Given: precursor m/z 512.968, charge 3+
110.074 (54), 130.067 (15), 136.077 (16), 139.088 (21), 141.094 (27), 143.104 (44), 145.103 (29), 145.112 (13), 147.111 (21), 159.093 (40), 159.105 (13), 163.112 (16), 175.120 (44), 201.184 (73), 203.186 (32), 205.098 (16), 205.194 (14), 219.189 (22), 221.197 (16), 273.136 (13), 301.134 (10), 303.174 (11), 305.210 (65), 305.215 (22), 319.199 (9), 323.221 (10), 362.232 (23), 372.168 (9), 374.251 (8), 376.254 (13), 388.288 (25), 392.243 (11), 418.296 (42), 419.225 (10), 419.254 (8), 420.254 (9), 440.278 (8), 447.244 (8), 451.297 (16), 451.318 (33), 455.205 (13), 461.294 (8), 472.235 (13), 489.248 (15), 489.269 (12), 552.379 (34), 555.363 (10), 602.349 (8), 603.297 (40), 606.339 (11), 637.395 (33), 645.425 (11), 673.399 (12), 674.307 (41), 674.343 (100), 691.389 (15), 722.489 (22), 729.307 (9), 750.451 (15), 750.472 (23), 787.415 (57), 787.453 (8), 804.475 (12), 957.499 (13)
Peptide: K(itraq8)FGLLANWQR (fairly high, 85%); or another sequence or form (very low, 15%)
Theoretical neutral mass: 1535.8879 Da
Intensity explained: 34%
Cleavages seen: 7 of 9
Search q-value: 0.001
From protein: UBC core domain-containing protein (Ahy_A02g005656, A0A445E7J6)
Species: Arachis hypogaea
Marked peaks: W immonium at 159.09, y1+ at 175.12, y2+ at 303.17, cleaved tag at 305.21, b3++ at 319.20, y3-NH3+ at 472.24, y3+ at 489.25, a2+ at 552.38, y4+ at 603.30, b3+ at 637.40, y5+ at 674.34, b4+ at 750.47, y6+ at 787.42

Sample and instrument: This sample is of Arachis hypogaea origin. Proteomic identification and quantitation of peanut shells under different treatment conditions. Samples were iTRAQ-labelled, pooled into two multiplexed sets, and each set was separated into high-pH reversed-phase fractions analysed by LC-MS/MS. Sample conditions: run type: fraction series; material: shell; extract: high-pH reversed-phase peptide fraction; itraq channels: mixed treatment conditions. The peptides result from digestion with trypsin. The instrument used was TripleTOF 5600.